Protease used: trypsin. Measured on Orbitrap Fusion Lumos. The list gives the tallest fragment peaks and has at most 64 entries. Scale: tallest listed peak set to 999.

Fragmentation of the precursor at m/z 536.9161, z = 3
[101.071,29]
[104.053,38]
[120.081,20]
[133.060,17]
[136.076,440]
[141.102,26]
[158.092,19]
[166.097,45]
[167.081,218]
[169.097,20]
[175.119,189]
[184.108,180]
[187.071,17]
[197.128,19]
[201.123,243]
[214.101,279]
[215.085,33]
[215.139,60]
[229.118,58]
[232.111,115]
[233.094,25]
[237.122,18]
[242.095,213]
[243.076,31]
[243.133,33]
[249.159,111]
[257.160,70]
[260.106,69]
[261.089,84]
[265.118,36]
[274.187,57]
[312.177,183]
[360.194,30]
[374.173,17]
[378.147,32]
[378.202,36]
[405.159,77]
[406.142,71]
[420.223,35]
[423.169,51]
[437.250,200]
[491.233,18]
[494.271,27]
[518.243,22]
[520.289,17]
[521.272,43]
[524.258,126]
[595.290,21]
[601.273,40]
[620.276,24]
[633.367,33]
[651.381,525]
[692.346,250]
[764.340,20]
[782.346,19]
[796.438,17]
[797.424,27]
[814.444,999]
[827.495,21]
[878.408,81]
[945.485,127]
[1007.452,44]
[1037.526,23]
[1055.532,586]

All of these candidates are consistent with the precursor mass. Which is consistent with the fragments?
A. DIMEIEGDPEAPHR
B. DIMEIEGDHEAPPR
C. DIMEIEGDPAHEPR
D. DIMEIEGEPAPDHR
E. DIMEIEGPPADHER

D
Looking at matched b and y ions, we get 5 for A, 4 for B, 4 for C, 8 for D and 4 for E.

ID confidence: 99%
Identified fragments: 104.05 is imm M; 158.09 is y1-NH3; 175.12 is y1; 201.12 is a2; 229.12 is b2; 312.18 is y2; 524.26 is y4; 595.29 is y5; 692.35 is y6; 878.41 is y8; 1007.45 is y9